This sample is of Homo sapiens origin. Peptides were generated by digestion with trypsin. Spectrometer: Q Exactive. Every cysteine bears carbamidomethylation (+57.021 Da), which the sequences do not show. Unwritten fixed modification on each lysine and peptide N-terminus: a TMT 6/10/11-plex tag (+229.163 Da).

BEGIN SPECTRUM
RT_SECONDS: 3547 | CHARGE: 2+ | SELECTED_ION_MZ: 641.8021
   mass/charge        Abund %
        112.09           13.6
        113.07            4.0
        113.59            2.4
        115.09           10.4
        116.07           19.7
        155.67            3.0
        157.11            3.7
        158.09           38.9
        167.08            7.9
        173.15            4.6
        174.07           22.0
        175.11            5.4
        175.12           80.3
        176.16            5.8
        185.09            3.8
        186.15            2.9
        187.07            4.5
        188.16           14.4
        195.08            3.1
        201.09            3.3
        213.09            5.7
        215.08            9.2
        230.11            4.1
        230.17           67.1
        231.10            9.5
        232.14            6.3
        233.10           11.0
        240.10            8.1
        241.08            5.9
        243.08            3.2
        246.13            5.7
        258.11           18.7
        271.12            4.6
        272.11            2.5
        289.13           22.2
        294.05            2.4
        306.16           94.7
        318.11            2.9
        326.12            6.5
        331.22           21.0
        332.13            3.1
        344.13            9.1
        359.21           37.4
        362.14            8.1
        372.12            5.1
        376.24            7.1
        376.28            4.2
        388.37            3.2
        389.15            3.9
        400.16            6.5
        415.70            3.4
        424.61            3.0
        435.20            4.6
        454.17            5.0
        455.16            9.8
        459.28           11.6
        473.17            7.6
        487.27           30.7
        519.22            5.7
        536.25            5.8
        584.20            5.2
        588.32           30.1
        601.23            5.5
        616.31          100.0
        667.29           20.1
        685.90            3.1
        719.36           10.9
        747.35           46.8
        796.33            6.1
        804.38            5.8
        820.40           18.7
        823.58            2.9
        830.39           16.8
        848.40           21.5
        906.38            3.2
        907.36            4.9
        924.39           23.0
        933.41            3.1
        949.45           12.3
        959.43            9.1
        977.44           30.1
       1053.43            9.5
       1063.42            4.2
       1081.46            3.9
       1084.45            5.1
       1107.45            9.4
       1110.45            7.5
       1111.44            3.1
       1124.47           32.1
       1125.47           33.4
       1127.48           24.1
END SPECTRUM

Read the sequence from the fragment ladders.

The precursor, m/z 641.8021 with charge state 2+, has neutral mass 1281.590 Da.

The y series goes from the C-terminus, and its starting value is water plus a proton (19.018):
y1 175.12: +156.10 = R
y2 306.16: +131.04 = M
y3 435.20: +129.04 = E
y4 536.25: +101.05 = T
y5 667.29: +131.04 = M
y6 796.33: +129.04 = E
y7 924.39: +128.06 = Q
From the final y ion to the full peptide (MH+): 358.21 = E with the terminal +229.16

Here is the b series, read from the N-terminus and starting from a proton (1.007):
b1 359.21: +358.20 = E with the terminal +229.16
b2 487.27: +128.06 = Q
b3 616.31: +129.04 = E
b4 747.35: +131.04 = M
b5 848.40: +101.05 = T
b6 977.44: +129.04 = E
The last b ion falls 287.15 short of MH+ minus water, which corresponds to tentatively M + R, or T + W, order unknown

The spectrum is assigned to EQEMTEMR, calculated mass 1281.590 Da.

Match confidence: 99%
What each peak is: Imm-R-NH3 112.09 | y_1-H2O 157.11 | y_1-NH3 158.09 | y_1 175.12 | int TE-H2O 213.09 | int MT-H2O 215.08 | int QE-CO 230.11 | tag ion 230.17 | int TE 231.10 | int MT 233.10 | int QE-H2O 240.10 | int QE 258.11 | y_2-NH3 289.13 | y_2 306.16 | a_1 331.22 | int EMT-H2O 344.13 | b_1 359.21 | int EMT 362.14 | int QEM 389.15 | y_3 435.20 | a_2 459.28 | b_2 487.27 | y_4-NH3 519.22 | y_4 536.25 | a_3 588.32 | b_3 616.31 | y_5 667.29 | a_4 719.36 | b_4 747.35 | y_6 796.33 | a_5 820.40 | b_5-H2O 830.39 | b_5 848.40 | y_7-H2O 906.38 | y_7-NH3 907.36 | y_7 924.39 | a_6 949.45 | b_6-H2O 959.43 | b_6 977.44